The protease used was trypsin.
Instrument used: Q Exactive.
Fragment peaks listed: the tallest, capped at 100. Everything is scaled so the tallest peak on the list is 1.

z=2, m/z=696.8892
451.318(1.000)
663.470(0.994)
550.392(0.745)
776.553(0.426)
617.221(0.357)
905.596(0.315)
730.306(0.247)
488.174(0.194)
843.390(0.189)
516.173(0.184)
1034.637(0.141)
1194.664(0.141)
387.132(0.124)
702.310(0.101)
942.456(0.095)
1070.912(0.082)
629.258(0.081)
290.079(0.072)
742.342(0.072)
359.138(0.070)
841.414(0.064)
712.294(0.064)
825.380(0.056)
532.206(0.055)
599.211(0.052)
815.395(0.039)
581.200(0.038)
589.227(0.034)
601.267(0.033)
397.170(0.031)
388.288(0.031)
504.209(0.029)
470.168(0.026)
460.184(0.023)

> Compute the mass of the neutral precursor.
It comes to 1391.764 Da, via (m/z − 1.00728) × 2.

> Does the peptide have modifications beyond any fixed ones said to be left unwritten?
Yes, as follows: carbamidomethylation on C3 and a TMTpro tag on K9.

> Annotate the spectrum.
int(C[+57.0215]E) = 290.079 | b3 = 359.138 | int(PC[+57.0215]E) = 387.132 | y1 = 451.318 | a4 = 460.184 | b4-H2O = 470.168 | b4 = 488.174 | int(PC[+57.0215]EE) = 516.173 | int(C[+57.0215]EEI) = 532.206 | a5 = 589.227 | b5-H2O = 599.211 | b5 = 617.221 | int(PC[+57.0215]EEI) = 629.258 | y3 = 663.470 | a6 = 702.310 | b6-H2O = 712.294 | b6 = 730.306 | int(PC[+57.0215]EEIL) = 742.342 | y4 = 776.553 | a7 = 815.395 | b7-H2O = 825.380 | b7 = 843.390 | y5 = 905.596 | b8 = 942.456 | y6 = 1034.637 | y7 = 1194.664

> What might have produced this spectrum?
{"TPC[+57.0215]EEILVK[+304.2071]": "99%"}

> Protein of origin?
Filamin-A (FLNA, P21333), residues 2599 to 2607.

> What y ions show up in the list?
y1, y3, y4, y5, y6 and y7.

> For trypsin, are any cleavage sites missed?
None.